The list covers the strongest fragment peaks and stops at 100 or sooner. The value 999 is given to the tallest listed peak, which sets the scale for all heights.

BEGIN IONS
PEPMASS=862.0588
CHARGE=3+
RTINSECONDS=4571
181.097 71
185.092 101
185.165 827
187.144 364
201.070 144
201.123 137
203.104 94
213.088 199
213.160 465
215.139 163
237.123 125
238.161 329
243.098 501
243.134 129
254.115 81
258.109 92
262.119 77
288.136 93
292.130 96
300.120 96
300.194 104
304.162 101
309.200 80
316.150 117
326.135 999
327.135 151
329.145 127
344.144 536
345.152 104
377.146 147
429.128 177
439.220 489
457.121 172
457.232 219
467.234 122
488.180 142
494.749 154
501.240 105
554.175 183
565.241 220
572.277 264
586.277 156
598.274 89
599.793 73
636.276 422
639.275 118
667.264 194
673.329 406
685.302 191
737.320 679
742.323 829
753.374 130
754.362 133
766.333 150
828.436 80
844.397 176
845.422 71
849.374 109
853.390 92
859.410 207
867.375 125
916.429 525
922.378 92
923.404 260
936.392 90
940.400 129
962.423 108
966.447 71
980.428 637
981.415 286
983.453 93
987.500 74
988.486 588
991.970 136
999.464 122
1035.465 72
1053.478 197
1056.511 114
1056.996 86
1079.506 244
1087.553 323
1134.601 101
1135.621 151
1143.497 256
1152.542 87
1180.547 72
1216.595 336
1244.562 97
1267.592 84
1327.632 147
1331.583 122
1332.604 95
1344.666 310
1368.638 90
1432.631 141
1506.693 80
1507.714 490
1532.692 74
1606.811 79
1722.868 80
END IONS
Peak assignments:
185.17,a2
213.16,b2
300.19,b3
304.16,y2
501.24,y4-CH4SO
554.18,internal PC[+125.0477]C[+125.0477]
565.24,y4
572.28,y5-CH4SO
636.28,y5
673.33,y6-CH4SO
737.32,y6
766.33,y13++
859.41,y7-CH4SO
867.38,internal PC[+125.0477]C[+125.0477]IVT
916.43,y8-CH4SO
922.38,b7-H2O
923.40,y7
940.40,b7
962.42,y8-H2O
980.43,y8
1035.47,b8-H2O
1053.48,b8
1143.50,y9
1152.54,b9
1180.55,y10-CH4SO
1331.58,y11
1432.63,y12
Suggested sequence: LVSSPC[+125.0477]C[+125.0477]IVTSTYGWTANM[+15.9949]ER
Match confidence: very likely
Protein: Heat shock protein HSP 90-beta (HSP90AB1, P08238)
Location: 584-604
Neutral mass: 2583.155 Da

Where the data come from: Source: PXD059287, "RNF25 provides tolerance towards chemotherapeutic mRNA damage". The sample was sourced from Homo sapiens. Sample conditions: strain: HAP1; material: cells; dose: 5 µM; time: 4 hours; extract: diGly (ubiquitin remnant) peptide enrichment. Protease: trypsin. Fragmentation by HCD; spectra measured on Q Exactive Plus.